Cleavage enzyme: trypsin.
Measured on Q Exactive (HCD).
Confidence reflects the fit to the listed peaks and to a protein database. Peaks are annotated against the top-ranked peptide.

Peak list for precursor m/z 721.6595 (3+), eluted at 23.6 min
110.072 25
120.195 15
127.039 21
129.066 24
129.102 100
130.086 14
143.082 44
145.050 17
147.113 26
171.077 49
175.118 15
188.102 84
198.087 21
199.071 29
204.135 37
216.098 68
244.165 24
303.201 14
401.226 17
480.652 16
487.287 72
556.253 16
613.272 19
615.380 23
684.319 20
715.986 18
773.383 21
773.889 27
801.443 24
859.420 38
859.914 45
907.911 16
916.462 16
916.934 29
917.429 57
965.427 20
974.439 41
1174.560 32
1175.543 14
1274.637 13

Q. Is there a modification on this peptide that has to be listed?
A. Yes, this peptide carries deamidation on N4.

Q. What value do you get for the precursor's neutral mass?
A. Neutral mass = 3 × (m/z − 1.00728) = 2161.957 Da.

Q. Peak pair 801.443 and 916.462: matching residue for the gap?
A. The difference is 115.019, which corresponds to aspartate (D), residue mass 115.027.

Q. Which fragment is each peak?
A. y1+ +K (147.113); y2+ +G (204.135); y3+ +V (303.201); y5+ +PS (487.287); y6+ +K (615.380); y8+ +GE (801.443); y8++ (401.226); y9+ +D (916.462); y11+ +EE (1174.560); y15++ (773.383); y17++ +GD (859.420); y18++ +N(deam) (916.934); y19++ +D (974.439); b2+ +NT (216.098); y1-H2O+ (129.102); y1-NH3+ (130.086); y18-H2O++ (907.911); y19-H2O++ (965.427); b2-H2O+ (198.087); b2-NH3+ (199.071); a2+ (188.102); p-NH3+++ (715.986); y15++ isotope (773.889); y17++ isotope (859.914); y18++ isotope (917.429)

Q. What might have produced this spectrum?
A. NTDN(deam)GDGSKVEEDGEKPSVGK, strong

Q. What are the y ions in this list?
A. y1, y2, y3, y5, y6, y8, y9, y11, y15, y17, y18 and y19.